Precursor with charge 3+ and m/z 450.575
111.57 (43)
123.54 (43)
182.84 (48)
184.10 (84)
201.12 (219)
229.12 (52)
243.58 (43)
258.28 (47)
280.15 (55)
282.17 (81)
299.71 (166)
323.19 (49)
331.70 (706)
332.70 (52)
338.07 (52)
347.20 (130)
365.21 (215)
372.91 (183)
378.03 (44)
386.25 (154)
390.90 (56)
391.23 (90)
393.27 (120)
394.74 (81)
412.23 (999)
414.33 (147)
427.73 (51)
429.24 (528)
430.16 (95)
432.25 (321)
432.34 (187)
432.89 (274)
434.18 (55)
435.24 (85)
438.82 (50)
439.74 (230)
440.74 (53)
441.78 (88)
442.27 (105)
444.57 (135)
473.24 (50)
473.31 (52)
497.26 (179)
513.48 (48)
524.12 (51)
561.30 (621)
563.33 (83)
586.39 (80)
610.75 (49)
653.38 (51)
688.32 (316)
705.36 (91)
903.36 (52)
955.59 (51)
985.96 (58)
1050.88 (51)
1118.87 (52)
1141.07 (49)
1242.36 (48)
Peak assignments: {"563.33": "y4", "282.17": "y4 2+", "331.70": "y5 2+", "439.74": "y7 2+", "497.26": "y8 2+", "561.30": "y9 2+", "412.23": "y10 3+", "229.12": "b2", "688.32": "b6", "386.25": "y3-CH4SO", "299.71": "y5-CH4SO 2+", "323.19": "y5-NH3 2+", "201.12": "a2", "429.24": "p-CH4SO 3+", "444.57": "p-H2O 3+"}
Hits:
* DIKDTDVIM(ox)KR - 0.99
Calculated mass: 1348.7021 Da | Bonds covered: 6 of 10 | From protein: Cyclic GMP-AMP synthase (CGAS, Q8N884) | Organism: Homo sapiens | Precursor neutral mass: 1348.703 Da | Residues whose order the peaks leave open: T5-D6, I8-R11

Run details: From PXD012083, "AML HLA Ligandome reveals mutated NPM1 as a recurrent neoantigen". Species: Homo sapiens. Conditions of this sample: material: peripheral blood mononuclear cells; clinical group: acute myeloid leukemia; extract: HLA-bound peptides (immunoprecipitation). Note that the peptides were measured with no protease digestion. Note that fragmentation was by CID.